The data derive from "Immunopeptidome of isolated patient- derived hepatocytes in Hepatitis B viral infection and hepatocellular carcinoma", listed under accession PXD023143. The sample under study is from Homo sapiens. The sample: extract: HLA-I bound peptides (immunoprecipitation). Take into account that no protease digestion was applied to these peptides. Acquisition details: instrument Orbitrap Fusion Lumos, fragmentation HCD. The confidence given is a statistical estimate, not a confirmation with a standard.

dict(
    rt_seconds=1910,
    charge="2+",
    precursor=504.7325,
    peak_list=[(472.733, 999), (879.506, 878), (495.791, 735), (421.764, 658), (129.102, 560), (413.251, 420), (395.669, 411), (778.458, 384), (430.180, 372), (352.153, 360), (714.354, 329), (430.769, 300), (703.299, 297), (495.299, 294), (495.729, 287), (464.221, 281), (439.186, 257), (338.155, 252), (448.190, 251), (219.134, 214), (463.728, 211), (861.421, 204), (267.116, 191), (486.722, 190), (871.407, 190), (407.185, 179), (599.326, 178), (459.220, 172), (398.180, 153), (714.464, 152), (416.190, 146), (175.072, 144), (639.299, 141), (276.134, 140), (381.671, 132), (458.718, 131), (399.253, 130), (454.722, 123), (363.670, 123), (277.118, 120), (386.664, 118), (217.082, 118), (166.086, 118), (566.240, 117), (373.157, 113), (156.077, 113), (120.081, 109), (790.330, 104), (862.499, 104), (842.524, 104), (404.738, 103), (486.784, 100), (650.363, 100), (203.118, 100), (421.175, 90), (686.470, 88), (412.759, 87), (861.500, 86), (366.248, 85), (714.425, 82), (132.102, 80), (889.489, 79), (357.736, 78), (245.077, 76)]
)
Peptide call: M[+15.9949]FDRHSSL
Estimated probability: 0.99
Modifications: oxidation on M1; Formula: C42H65N13O14S; Precursor mass error: +1.0 ppm; Explained intensity: 34%; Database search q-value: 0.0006; Measured neutral mass: 1007.450 Da; Residues whose order the peaks leave open: none
Marked peaks:
| m/z | ion |
|---|---|
| 132.10 | y1+ |
| 219.13 | y2+ |
| 599.33 | y5+ |
| 714.35 | y6+ |
| 861.42 | y7+ |
| 566.24 | b4+ |
| 703.30 | b5+ |
| 352.15 | b5++ |
| 790.33 | b6+ |
| 395.67 | b6++ |
| 439.19 | b7++ |
| 639.30 | b5-CH4SO+ |
| 386.66 | b6-H2O++ |
| 430.18 | b7-H2O++ |
| 267.12 | a2+ |
| 472.73 | prec-CH4SO++ |
| 495.73 | prec-H2O++ |
| 120.08 | F immonium |